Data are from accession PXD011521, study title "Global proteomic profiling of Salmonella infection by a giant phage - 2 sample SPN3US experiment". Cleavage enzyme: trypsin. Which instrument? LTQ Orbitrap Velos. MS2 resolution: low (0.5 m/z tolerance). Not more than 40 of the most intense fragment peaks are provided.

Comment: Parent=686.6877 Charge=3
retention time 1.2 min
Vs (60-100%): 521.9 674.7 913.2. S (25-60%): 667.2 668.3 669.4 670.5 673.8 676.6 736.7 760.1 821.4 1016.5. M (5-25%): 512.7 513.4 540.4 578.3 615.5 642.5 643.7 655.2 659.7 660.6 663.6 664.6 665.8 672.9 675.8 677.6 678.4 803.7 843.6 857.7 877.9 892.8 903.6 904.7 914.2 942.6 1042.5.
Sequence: AALANVFSELPNSENQVVR (0.90)
Formula: C89H144N26O30 | Calculated mass: 2057.0542 Da | Error: -6.3 ppm | Intensity explained: 29% | Cleavages seen: 6 of 18 | Residues the ladder does not order: A1-V6, F7-E9, P11-E14, N15-Q16
Annotation: y5 (615.5); y9 (1042.5); y9(2+) (521.9); y10(2+) +L (578.3); y13(2+) +FSE (760.1); b6 (540.4); b9 +FSE (903.6); b10 +L (1016.5); b16(2+) (843.6); b18(2+) +VV (942.6)